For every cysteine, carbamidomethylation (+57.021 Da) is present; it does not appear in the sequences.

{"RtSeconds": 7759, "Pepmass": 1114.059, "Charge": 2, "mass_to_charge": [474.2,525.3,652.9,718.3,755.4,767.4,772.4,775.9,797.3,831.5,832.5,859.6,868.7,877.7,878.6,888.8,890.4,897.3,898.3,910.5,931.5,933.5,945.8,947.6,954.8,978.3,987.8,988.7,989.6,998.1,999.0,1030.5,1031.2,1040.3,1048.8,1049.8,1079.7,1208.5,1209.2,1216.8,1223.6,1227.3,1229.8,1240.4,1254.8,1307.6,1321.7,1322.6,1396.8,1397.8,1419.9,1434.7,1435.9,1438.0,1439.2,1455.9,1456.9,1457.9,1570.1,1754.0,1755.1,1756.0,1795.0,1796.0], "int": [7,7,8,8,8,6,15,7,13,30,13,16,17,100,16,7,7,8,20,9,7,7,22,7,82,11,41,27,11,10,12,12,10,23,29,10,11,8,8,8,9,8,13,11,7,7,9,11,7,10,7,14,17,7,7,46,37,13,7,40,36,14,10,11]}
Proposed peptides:
1. DSAAEPSNPELEGVRELLSTL [0.90]
Modifications: none; Matched intensity: 57%; Backbone bonds with an ion: 9 of 20; Protein: Hydroxymethylglutaryl-CoA synthase (hcs1, P54874); Precursor neutral mass: 2226.103 Da
Identified fragments: b5 at 474.2, b8-NH3 at 755.4, b8 at 772.4, y7 at 831.5, y7 isotope at 832.5, y16-H2O++ at 868.7, y16++ at 877.7, b18++ at 954.8, y9 at 987.8, y9 isotope at 988.7, b19++ at 998.1, b20++ at 1048.8, b12-NH3 at 1223.6, y11 at 1229.8, b14 at 1396.8, y13 at 1455.9, y13 isotope at 1456.9, y16 at 1754.0, y16 isotope at 1755.1, b17 at 1795.0, b17 isotope at 1796.0

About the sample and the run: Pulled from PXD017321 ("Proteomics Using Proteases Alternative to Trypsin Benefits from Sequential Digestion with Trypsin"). Sample: Schizosaccharomyces pombe OY26. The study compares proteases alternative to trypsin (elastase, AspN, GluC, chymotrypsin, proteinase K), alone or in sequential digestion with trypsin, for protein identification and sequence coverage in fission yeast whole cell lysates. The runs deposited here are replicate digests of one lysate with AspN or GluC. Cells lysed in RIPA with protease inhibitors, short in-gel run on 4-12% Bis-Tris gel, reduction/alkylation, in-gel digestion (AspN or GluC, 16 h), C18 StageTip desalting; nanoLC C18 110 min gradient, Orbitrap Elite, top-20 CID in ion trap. The sample: strain: oy26; material: whole cell lysate; extract: in-gel digest with AspN. Digestion: Asp-N. The measurements used LTQ Orbitrap Elite as the mass spectrometer and CID for fragmentation. The fragment scans are low resolution (about ±0.5 m/z).